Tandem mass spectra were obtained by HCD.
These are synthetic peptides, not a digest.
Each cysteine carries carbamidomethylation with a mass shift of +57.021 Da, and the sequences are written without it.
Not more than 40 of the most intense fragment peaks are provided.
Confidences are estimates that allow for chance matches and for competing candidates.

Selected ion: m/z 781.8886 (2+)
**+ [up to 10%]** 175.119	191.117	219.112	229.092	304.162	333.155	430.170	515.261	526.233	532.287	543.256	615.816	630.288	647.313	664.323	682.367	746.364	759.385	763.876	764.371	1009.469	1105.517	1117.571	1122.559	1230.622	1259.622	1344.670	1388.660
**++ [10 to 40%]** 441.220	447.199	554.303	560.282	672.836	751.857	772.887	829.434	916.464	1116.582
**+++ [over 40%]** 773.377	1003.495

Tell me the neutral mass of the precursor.
Mass (neutral) 1561.763 Da, computed as (m/z − 1.00728) × 2.

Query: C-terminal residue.
That is arginine (R).

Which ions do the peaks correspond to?
y(1)+ +R = 175.119, y(2)+ +E = 304.162, y(3)+ +H = 441.220, y(4)+ +I = 554.303, y(5)+ +Q = 682.367, y(6)+ +F = 829.434, y(7)+ +S = 916.464, y(8)+ +S = 1003.495, y(9)+ +L = 1116.582, y(10)+ +N = 1230.622, y(10)++ = 615.816, y(11)+ +N = 1344.670, y(11)++ = 672.836, y(12)++ +F = 746.364, b(2)+ +AF = 219.112, b(3)+ +N = 333.155, b(4)+ +N = 447.199, b(5)+ +L = 560.282, b(6)+ +S = 647.313, b(9)+ +SFQ = 1009.469, b(10)+ +I = 1122.559, b(11)+ +H = 1259.622, b(12)+ +E = 1388.660, y(11)-NH3++ = 664.323, b(4)-NH3+ = 430.170, b(5)-NH3+ = 543.256, b(6)-NH3+ = 630.288, b(10)-NH3+ = 1105.517, a(2)+ = 191.117, a(5)+ = 532.287, parent-H2O++ = 772.887, parent-NH3++ = 773.377, internal NN = 229.092

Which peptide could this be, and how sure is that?
AFNNLSSFQIHER (very strong)

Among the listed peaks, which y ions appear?
y1, y2, y3, y4, y5, y6, y7, y8, y9, y10, y11 and y12.

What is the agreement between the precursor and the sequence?
theoretical_mz=781.8891; error=-0.7 ppm.

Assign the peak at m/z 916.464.
It is y(7)+ at m/z 916.464: the last 7 residues (SFQIHER), charge 1+.

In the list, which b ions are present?
b2, b3, b4, b5, b6, b9, b10, b11 and b12.